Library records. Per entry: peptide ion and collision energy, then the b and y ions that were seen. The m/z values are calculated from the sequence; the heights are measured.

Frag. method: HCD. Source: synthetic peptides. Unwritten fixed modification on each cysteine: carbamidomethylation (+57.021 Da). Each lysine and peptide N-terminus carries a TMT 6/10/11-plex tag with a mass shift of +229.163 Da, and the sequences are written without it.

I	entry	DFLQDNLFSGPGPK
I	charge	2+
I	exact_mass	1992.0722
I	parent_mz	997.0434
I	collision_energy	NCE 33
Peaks
345.197 (97)[b1] 376.276 (14)[y1] 473.328 (82)[y2] 492.266 (69)[b2] 530.350 (17)[y3]
605.350 (58)[b3] 627.403 (100)[y4] 684.424 (81)[y5] 733.408 (31)[b4] 751.414 (3)[y12 2+]
771.456 (68)[y6] 848.435 (72)[b5] 918.525 (35)[y7] 962.478 (29)[b6] 1031.609 (11)[y8]
1075.562 (28)[b7] 1145.652 (26)[y9] 1222.631 (15)[b8] 1260.679 (9)[y10] 1309.663 (9)[b9]
1366.684 (6)[b10] 1388.737 (5)[y11] 1501.821 (1)[y12] 1520.758 (2)[b12]
//

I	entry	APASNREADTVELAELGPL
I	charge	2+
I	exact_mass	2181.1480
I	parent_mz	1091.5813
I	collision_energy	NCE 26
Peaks
229.155 (28)[y2] 286.176 (14)[y3] 301.207 (20)[b1] 399.260 (5)[y4] 528.303 (4)[y5]
571.294 (8)[b9 2+] 599.340 (3)[y6] 671.352 (4)[b11 2+] 735.873 (12)[b12 2+] 792.415 (14)[b13 2+]
827.934 (23)[b14 2+] 892.455 (91)[b15 2+] 892.955 (51)[y17 2+] 941.481 (5)[y18 2+] 948.997 (100)[b16 2+]
977.508 (98)[b17 2+] 1026.034 (6)[b18 2+] 1026.553 (6)[b8] 1041.583 (4)[y10] 1141.580 (11)[b9]
1341.696 (5)[b11] 1470.739 (4)[b12] 1583.823 (4)[b13] 1654.860 (4)[b14] 1784.902 (2)[y17]
//

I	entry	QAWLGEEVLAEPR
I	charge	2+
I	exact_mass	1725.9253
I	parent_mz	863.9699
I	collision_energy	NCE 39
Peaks
175.119 (18)[y1] 272.172 (100)[y2] 358.229 (45)[b1] 401.214 (2)[y3] 429.266 (37)[b2]
472.251 (4)[y4] 500.259 (1)[y9 2+] 585.336 (4)[y5] 615.345 (25)[b3] 684.404 (10)[y6]
728.429 (16)[b4] 785.451 (7)[b5] 813.446 (7)[y7] 914.493 (9)[b6] 942.489 (1)[y8]
999.511 (13)[y9] 1043.536 (15)[b7] 1112.595 (8)[y10] 1142.604 (8)[b8] 1255.688 (3)[b9]
1298.674 (5)[y11] 1326.725 (2)[b10] 1369.711 (6)[y12] 1455.768 (1)[b11]
//

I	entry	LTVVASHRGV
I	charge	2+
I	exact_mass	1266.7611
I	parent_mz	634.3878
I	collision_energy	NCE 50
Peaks
331.209 (27)[y3] 343.254 (79)[b1] 444.302 (100)[b2] 468.268 (17)[y4] 543.370 (92)[b3]
555.300 (11)[y5] 626.337 (16)[y6] 642.439 (67)[b4] 713.476 (37)[b5] 725.405 (15)[y7]
800.508 (14)[b6] 824.474 (4)[y8] 925.521 (8)[y9]
//

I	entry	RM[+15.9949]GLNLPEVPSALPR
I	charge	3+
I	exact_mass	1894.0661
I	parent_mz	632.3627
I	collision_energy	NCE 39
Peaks
175.119 (9)[y1] 193.639 (2)[b1 2+] 272.172 (16)[y2] 320.692 (20)[y6 2+] 352.210 (1)[b4 2+]
385.256 (4)[y3] 386.271 (3)[b1] 409.231 (21)[b5 2+] 456.293 (8)[y4] 465.773 (7)[b6 2+]
483.274 (5)[y9 2+] 514.300 (3)[b7 2+] 543.325 (22)[y5] 578.821 (18)[b8 2+] 628.355 (5)[b9 2+]
640.378 (100)[y6] 720.398 (2)[b11 2+] 739.446 (18)[y7] 817.455 (4)[b5] 868.489 (9)[y8]
930.539 (1)[b6] 965.541 (26)[y9] 1078.625 (1)[y10] 1156.635 (1)[b8]
//

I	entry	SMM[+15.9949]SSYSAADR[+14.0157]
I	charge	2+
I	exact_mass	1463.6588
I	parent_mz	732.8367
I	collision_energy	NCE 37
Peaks
189.135 (100)[y1] 304.162 (4)[y2] 317.202 (19)[b1] 375.199 (2)[y3] 446.236 (3)[y4]
448.243 (8)[b2] 533.268 (5)[y5] 595.278 (3)[b3] 682.310 (3)[b4] 696.331 (5)[y6]
769.342 (4)[b5] 783.363 (10)[y7] 870.395 (14)[y8] 1019.438 (4)[b7] 1276.539 (5)[b10]
//

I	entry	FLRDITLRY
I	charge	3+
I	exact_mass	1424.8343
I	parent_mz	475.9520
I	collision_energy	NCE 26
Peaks
182.081 (24)[y1] 323.716 (37)[b3 2+] 377.239 (24)[b1] 381.229 (100)[b4 2+] 437.771 (18)[b5 2+]
451.266 (27)[y3] 488.295 (49)[b6 2+] 490.323 (30)[b2] 544.837 (47)[b7 2+] 552.314 (94)[y4]
665.398 (61)[y5] 780.425 (42)[y6]
//

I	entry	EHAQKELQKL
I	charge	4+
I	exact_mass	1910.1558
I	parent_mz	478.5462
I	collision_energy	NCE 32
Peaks
132.102 (3)[y1] 248.639 (28)[b2 2+] 284.158 (9)[b3 2+] 348.187 (20)[b4 2+] 351.547 (31)[b5 3+]
359.213 (10)[b1] 394.561 (100)[b6 3+] 432.255 (38)[b7 3+] 472.638 (2)[y8 3+] 474.942 (18)[b8 3+]
489.360 (46)[y2] 496.272 (36)[b2] 526.816 (8)[b5 2+] 567.309 (13)[b3] 591.338 (19)[b6 2+]
594.028 (3)[b9 3+] 608.905 (26)[y6 2+] 617.418 (42)[y3] 647.880 (10)[b7 2+] 672.934 (17)[y7 2+]
708.453 (7)[y8 2+] 711.909 (3)[b8 2+] 730.502 (12)[y4] 859.545 (4)[y5]
//